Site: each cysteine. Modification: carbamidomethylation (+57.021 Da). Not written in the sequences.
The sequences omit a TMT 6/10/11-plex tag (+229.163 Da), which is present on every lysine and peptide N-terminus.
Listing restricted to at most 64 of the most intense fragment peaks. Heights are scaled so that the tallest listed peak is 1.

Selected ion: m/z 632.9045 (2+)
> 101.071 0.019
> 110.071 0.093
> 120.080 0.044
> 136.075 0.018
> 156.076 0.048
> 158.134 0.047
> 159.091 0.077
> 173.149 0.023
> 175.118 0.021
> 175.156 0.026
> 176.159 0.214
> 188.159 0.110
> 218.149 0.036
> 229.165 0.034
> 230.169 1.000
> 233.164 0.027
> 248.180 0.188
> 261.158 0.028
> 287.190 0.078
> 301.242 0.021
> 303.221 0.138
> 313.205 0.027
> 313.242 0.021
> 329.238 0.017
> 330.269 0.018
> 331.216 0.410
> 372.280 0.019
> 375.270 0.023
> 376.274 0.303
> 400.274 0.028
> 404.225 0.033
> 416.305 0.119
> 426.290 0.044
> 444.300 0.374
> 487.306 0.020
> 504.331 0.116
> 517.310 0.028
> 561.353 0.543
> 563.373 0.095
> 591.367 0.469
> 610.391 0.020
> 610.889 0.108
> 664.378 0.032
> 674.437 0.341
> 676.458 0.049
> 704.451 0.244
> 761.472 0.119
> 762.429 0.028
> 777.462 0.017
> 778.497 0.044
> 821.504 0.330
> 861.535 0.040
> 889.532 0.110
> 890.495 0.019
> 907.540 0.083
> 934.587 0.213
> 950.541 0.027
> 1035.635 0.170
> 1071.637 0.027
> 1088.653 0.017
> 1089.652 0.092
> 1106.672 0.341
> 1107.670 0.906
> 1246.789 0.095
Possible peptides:
- TLFLGQK [very strong, 99%]
Mods: only the fixed ones | Chemical formula: C54[13C]8H103N11[15N]2O14 | Mass error: -1.0 ppm | Share of listed intensity explained: 61% | Bonds covered: 6 of 6 | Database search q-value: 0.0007 | Source protein: Macro domain-containing protein (NEMVEDRAFT_v1g201589, A7RST0) | Taxon: Nematostella vectensis | Measured neutral mass: 1263.794 Da | Residues the ladder does not order: none
Peaks accounted for: {"101.071": "immonium Q", "120.080": "immonium F", "230.169": "tag ion", "233.164": "internal LF-CO", "261.158": "internal LF", "303.221": "a1", "331.216": "b1", "376.274": "y1", "416.305": "a2", "426.290": "b2-H2O", "444.300": "b2", "487.306": "y2-NH3", "504.331": "y2", "561.353": "y3", "563.373": "a3", "591.367": "b3", "674.437": "y4", "676.458": "a4", "704.451": "b4", "761.472": "b5", "821.504": "y5", "861.535": "a6", "889.532": "b6", "934.587": "y6"}

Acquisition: Species of origin: Nematostella vectensis. Recorded for this sample: material: decellularized mesoglea (extracellular matrix). Digestion enzyme: trypsin. Which instrument? Q Exactive.